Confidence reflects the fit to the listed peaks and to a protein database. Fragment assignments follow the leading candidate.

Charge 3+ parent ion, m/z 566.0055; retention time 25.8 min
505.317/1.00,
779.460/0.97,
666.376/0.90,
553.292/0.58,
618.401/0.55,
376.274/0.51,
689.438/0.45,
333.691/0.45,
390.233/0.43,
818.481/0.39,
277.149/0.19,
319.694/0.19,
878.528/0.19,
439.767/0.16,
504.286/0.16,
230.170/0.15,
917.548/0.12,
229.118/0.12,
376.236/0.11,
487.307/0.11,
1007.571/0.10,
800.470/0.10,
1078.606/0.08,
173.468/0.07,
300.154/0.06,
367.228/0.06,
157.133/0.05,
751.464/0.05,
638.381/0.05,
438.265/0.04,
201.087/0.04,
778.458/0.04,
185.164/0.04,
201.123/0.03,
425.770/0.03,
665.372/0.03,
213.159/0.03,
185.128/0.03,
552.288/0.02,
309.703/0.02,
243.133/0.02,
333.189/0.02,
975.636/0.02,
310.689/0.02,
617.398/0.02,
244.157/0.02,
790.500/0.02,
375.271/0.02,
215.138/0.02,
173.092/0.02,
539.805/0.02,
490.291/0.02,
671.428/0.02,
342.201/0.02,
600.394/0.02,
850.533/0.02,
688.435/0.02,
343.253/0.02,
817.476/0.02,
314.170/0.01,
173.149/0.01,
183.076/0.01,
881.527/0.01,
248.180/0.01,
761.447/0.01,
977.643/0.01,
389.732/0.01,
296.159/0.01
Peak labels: 505.317 [y2], 779.460 [b5], 666.376 [b4], 553.292 [b3], 618.401 [y3], 376.274 [y1], 689.438 [y4], 333.691 [b4 2+], 390.233 [b5 2+], 818.481 [y5], 277.149 [b3 2+], 878.528 [b6], 439.767 [b6 2+], 504.286 [b7 2+], 230.170 [whole tag], 917.548 [y6], 229.118 [internal-DI], 487.307 [y2-H2O], 1007.571 [b7], 800.470 [y5-H2O], 1078.606 [b8], 300.154 [internal-ADI], 367.228 [b1], 157.133 [internal-AL-CO], 751.464 [a5], 638.381 [a4], 438.265 [b2], 201.087 [internal-EA], 185.164 [internal-LV-CO], 201.123 [internal-DI-CO], 213.159 [internal-LV], 185.128 [internal-AL], 309.703 [y3 2+], 243.133 [internal-LE], 244.157 [y2-H2O 2+], 215.138 [internal-LE-CO], 173.092 [internal-EA-CO], 539.805 [b8 2+], 671.428 [y4-H2O], 342.201 [internal-DIL], 600.394 [y3-H2O], 850.533 [a6], 314.170 [internal-EAL], 183.076 [internal-EA-H2O], 761.447 [b5-H2O], 296.159 [internal-EAL-H2O]
Sequence: (tmt)-HADILVEALEK(tmt)
How sure: 0.99
Mods: a TMT 6/10/11-plex tag on the N-terminus and a TMT 6/10/11-plex tag on K11
Chemical formula: C71[13C]8H132N16[15N]2O22
Calculated monoisotopic mass: 1694.9973 Da
Precursor mass error: -1.5 ppm
Protein: 4-aminobutyrate aminotransferase (CTHT_0025770, G0S677)
Protein positions: 491-501
Protein's organism: Chaetomium thermophilum
Neutral mass: 1694.995 Da
Order not fixed by the main ion series: none

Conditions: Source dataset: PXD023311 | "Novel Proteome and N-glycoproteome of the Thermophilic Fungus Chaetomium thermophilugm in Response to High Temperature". The sample was obtained from Thermochaetoides thermophila. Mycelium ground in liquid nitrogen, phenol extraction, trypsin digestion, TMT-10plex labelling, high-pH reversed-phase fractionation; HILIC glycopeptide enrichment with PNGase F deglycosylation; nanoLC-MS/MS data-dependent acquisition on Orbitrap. Sample details: strain: CGMCC 3.17990; material: mycelium; medium: CCM medium; time: 3 days growth; temperature: 30, 50 and 55 °C mixed in one TMT set; fraction: 14. The proteins were cleaved with trypsin. Tandem mass spectra were obtained on Q Exactive Plus by means of HCD fragmentation.